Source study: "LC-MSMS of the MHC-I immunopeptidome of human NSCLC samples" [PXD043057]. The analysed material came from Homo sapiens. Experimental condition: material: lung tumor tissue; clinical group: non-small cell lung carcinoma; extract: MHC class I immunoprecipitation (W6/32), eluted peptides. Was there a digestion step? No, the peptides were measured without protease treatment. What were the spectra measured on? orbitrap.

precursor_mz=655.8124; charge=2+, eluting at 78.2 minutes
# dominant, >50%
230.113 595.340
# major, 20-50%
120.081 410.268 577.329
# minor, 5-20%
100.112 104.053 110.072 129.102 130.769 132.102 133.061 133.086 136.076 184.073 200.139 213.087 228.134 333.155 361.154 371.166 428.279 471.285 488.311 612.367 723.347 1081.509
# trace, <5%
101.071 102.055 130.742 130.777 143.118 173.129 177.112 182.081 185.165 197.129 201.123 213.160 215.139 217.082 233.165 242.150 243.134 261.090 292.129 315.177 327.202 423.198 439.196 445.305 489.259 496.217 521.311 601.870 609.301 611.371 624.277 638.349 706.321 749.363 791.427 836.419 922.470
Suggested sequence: NAFYQVLNMPN
ID confidence: firm
Calculated mass: 1309.6125 Da
Intensity explained: 40%
Backbone bonds with an ion: 7 of 10
Observed mass: 1309.610 Da
Order not shown by the fragments: N1-F3, L7-N8
Peak assignments: 133.061 (y1), 230.113 (y2), 361.154 (y3), 333.155 (b3), 496.217 (b4), 624.277 (b5), 723.347 (b6), 1081.509 (b9), 213.087 (y2-NH3), 706.321 (b6-NH3), 327.202 (internal VLN), 439.196 (internal FYQ), 101.071 (imm. Q), 104.053 (imm. M), 120.081 (imm. F), 136.076 (imm. Y)